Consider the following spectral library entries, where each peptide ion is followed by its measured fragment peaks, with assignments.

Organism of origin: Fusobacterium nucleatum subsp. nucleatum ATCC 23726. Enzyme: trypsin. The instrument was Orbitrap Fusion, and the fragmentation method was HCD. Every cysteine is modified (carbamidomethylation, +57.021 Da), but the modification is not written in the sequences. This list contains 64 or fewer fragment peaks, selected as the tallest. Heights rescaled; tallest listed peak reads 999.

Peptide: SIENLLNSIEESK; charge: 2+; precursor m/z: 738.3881
129.102	221	y1-H2O
130.086	110	y1-NH3
136.076	351	?
143.118	105	?
147.113	173	y1
171.113	89	?
173.092	69	?
173.129	999	a2
173.454	295	?
175.119	84	?
183.113	70	b2-H2O
185.129	74	?
185.165	89	?
187.144	129	?
197.129	66	?
199.181	101	internal LL-CO
200.140	70	internal NL-CO
201.124	379	b2
215.139	153	internal IE-CO
226.083	87	internal EN-H2O
227.103	84	?
227.176	85	internal LL
228.135	82	internal NL
234.145	166	y2
243.134	97	internal IE
244.093	172	internal EN
244.166	134	?
256.130	102	?
284.172	69	?
297.157	75	internal LNS-H2O
298.140	97	?
300.156	85	?
315.167	82	internal LNS
330.166	89	b3
339.167	80	internal IEN-H2O
345.178	109	y3-H2O
357.178	116	internal IEN
363.189	68	y3
399.189	88	?
427.183	183	b4-NH3
444.210	96	b4
474.221	83	y4-H2O
480.294	145	?
492.232	225	y4
512.273	81	?
540.268	117	b5-NH3
557.294	94	b5
605.316	85	y5
627.801	70	?
692.338	161	?
692.823	121	?
729.373	79	p-H2O(2+)
736.399	86	?
756.351	295	?
789.367	67	y7-NH3
799.459	108	?
806.391	296	y7
812.894	76	?
813.394	92	?
919.475	302	y8
1032.557	70	y9
1146.598	79	y10
1251.623	80	?
1275.646	69	y11
Confidence in the match: 90%

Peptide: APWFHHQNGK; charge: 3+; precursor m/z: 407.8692
120.081	572	imm F
125.071	350	?
129.102	999	y1-H2O
130.065	136	?
130.086	414	y1-NH3
136.076	291	?
141.102	363	a2
143.118	125	?
147.113	626	y1
159.077	221	?
159.092	710	imm W
169.097	188	b2
170.060	137	?
173.455	164	?
175.119	417	?
195.088	161	?
204.135	341	y2
223.156	407	?
233.165	181	?
233.603	108	?
234.127	165	?
251.151	290	?
255.616	118	?
256.145	384	?
257.140	127	?
260.198	111	?
266.125	300	?
275.126	295	?
284.140	390	?
285.135	291	?
289.134	188	?
291.116	187	?
292.151	161	y5(2+)
292.670	122	?
303.215	179	?
306.160	167	?
313.130	250	?
318.178	239	y3
333.497	115	?
339.500	186	?
360.681	253	y6(2+)
385.174	121	?
393.678	172	?
422.195	150	internal FHH
423.694	212	?
428.226	183	y4-H2O
429.210	321	y4-NH3
431.209	109	internal PWF
443.212	178	?
443.707	115	b7-H2O(2+)
446.237	208	y4
447.273	118	?
455.200	125	?
465.225	120	?
466.278	210	?
471.214	206	internal WFH
473.228	173	?
548.259	146	?
563.252	112	?
565.285	114	?
566.270	170	y5-NH3
583.296	658	y5
720.355	215	y6
867.423	121	y7
Confidence in the match: 99%

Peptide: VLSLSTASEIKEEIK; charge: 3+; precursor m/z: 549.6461
136.076	280	?
143.118	69	?
147.113	253	y1
171.077	111	?
173.129	858	?
173.455	49	?
175.119	496	?
185.165	932	a2
187.090	56	?
187.108	49	?
189.087	68	?
199.181	534	?
201.124	389	?
213.160	310	b2
227.176	290	?
233.165	165	?
242.114	113	?
242.187	68	y2-H2O
260.198	222	y2
261.160	74	?
270.146	82	internal SLS-H2O
273.120	151	?
282.182	74	b3-H2O
283.145	110	?
288.156	73	internal SLS
300.193	72	b3
353.183	57	?
371.194	73	?
371.230	72	y3-H2O
386.205	60	?
424.221	54	?
442.232	54	?
460.252	127	?
488.273	61	y8(2+)
500.273	119	y4-H2O
505.278	50	?
518.284	149	y4
523.792	71	y9(2+)
533.273	152	?
560.342	49	?
561.300	307	?
574.316	127	y10(2+)
617.832	249	y11(2+)
646.379	224	y5
674.374	56	y12(2+)
716.349	81	?
717.891	76	y13(2+)
724.366	414	?
759.464	180	y6
787.387	55	?
802.462	49	?
829.432	60	?
871.433	999	?
882.459	83	?
888.507	99	y7
899.522	62	?
975.539	362	y8
984.518	170	?
1046.574	303	y9
1088.551	69	?
1147.623	163	y10
1175.581	54	?
1181.607	50	?
1234.656	300	y11
Confidence in the match: 99%

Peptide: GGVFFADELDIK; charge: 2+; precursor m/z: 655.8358
120.081	999	imm F
129.102	150	y1-H2O
130.086	81	y1-NH3
136.076	242	?
147.113	194	y1
173.457	45	?
177.103	190	?
185.165	58	?
187.072	127	?
197.129	89	?
199.181	53	?
201.124	30	?
205.098	601	?
213.160	72	?
214.119	84	b3
215.139	119	?
227.176	59	?
231.062	29	?
233.165	31	?
235.108	52	?
243.135	87	?
245.078	43	?
249.160	105	?
251.103	45	?
260.198	216	y2
267.150	58	?
277.155	72	?
279.098	62	?
300.156	159	?
306.146	99	?
328.188	29	?
330.131	156	?
334.141	563	internal FAD
358.162	30	internal DEL
375.225	36	y3
392.183	34	?
394.126	163	?
402.204	66	?
404.216	36	?
413.241	33	?
419.230	72	?
423.262	163	?
443.215	106	?
447.226	70	?
465.200	94	?
493.195	64	?
507.210	134	?
517.299	37	?
538.289	166	?
544.227	34	?
578.285	87	?
606.279	100	?
620.295	50	?
653.317	223	?
703.365	37	?
719.365	32	?
732.380	34	y6
752.385	289	?
774.403	36	?
803.418	87	y7
865.470	342	?
950.487	49	y8
978.554	111	?
1164.619	73	?
Confidence in the match: 99%

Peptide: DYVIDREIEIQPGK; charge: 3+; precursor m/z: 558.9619
146.060	26	?
147.113	81	y1
155.082	18	internal PG
173.092	17	?
173.455	33	?
175.119	25	?
185.165	24	?
186.124	47	y2-H2O
188.071	25	?
191.082	40	?
199.181	72	?
200.140	20	?
204.135	130	y2
206.081	52	?
227.176	22	?
228.135	19	?
233.092	60	?
234.076	19	?
235.145	16	?
251.103	999	a2
261.087	17	b2-H2O
279.098	216	b2
283.177	43	y3-H2O
301.188	545	y3
333.188	27	?
378.166	22	b3
393.141	22	?
411.236	34	y4-H2O
412.220	56	y4-NH3
446.273	59	?
497.237	15	?
535.304	21	y9(2+)
542.331	20	y5
548.304	21	?
592.818	31	y10(2+)
609.336	74	?
610.339	90	?
613.331	16	?
643.306	29	?
649.360	87	y11(2+)
671.373	21	y6
679.345	30	?
698.894	56	y12(2+)
722.421	22	?
723.423	45	?
726.417	19	?
756.389	120	?
769.420	24	?
778.413	15	?
820.440	19	?
827.461	16	?
836.464	31	?
837.466	79	?
855.458	152	?
869.474	50	?
884.448	45	?
891.422	19	b7
892.454	57	?
940.548	22	?
968.542	68	?
969.541	90	?
997.532	169	?
1068.604	73	?
1096.599	164	?
Confidence in the match: 99%